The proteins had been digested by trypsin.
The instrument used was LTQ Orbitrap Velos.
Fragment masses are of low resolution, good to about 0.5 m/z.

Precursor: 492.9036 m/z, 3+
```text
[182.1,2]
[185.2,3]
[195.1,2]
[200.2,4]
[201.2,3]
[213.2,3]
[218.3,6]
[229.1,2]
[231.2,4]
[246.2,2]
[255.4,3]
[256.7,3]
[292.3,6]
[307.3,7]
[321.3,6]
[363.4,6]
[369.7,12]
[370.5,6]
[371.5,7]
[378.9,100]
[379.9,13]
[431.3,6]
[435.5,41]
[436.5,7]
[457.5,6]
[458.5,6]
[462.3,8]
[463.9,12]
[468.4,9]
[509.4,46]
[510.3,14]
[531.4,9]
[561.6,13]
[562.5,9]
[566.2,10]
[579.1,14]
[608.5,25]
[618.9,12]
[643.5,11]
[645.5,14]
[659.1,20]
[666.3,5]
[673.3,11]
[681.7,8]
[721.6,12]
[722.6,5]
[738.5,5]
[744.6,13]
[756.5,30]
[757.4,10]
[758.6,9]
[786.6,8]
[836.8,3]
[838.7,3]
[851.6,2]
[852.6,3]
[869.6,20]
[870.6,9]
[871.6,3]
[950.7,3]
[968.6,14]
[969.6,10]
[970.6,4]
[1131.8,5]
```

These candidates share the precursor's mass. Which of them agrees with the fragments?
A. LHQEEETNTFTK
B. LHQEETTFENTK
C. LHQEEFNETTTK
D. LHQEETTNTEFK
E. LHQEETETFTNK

Answer: E

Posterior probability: 85%
Annotated peaks: y4 509.4, b6 738.5, b6²⁺ 369.7, b8 968.6, y4 M+1 510.3